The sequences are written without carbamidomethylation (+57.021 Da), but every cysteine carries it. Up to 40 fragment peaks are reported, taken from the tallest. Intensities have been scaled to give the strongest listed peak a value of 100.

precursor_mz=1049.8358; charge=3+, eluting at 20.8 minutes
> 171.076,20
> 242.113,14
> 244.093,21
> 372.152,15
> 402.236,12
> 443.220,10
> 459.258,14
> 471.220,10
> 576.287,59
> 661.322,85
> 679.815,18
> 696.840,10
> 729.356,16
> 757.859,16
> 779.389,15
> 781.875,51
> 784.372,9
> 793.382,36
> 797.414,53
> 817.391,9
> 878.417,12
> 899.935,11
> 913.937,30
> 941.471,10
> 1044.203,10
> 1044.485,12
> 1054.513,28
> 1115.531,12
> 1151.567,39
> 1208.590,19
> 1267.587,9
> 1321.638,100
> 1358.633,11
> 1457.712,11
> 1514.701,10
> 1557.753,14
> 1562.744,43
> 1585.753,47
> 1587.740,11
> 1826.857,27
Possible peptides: unidentified

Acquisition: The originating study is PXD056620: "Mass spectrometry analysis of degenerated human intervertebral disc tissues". Biological source: Homo sapiens. Sample conditions: material: intervertebral disc; clinical group: degenerative disc disease. Proteolytic enzyme: trypsin. Acquisition details: instrument Q Exactive HF, fragmentation HCD.